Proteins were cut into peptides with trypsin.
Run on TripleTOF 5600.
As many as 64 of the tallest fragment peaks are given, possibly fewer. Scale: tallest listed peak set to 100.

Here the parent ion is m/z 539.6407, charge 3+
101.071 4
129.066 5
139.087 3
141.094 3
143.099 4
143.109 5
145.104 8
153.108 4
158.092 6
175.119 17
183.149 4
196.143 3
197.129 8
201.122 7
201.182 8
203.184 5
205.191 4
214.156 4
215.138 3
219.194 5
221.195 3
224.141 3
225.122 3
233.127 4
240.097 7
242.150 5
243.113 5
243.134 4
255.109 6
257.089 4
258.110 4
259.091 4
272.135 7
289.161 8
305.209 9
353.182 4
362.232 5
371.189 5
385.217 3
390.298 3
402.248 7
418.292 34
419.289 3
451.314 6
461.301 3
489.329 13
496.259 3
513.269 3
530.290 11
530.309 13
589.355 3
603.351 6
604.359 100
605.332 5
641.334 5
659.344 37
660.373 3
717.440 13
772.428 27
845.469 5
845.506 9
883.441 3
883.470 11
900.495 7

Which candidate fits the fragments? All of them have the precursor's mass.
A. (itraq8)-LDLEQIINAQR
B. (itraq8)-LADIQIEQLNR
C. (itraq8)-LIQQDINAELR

Choose B, (itraq8)-LADIQIEQLNR. Per candidate, the matched b and y ions number 2 for A, 12 for B and 2 for C.

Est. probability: 0.99
Annotation:
604.359  b3+
659.344  y5+
418.292  b1+
772.428  y6+
175.119  y1+
717.440  b4+
530.309  y4+
489.329  b2+
883.470  y7-NH3+
305.209  whole tag
845.506  b5+
289.161  y2+
272.135  y2-NH3+
900.495  y7+
402.248  y3+
240.097  int(EQ-H2O)
158.092  y1-NH3+
641.334  y5-H2O+
371.189  int(QIE)
242.150  int(IQ)
353.182  int(QIE-H2O)
101.071  imm. Q
258.110  int(EQ)
243.134  int(IE)
214.156  int(IQ-CO)
390.298  a1+
385.217  y3-NH3+
215.138  int(IE-CO)
513.269  y4-NH3+
225.122  int(IE-H2O)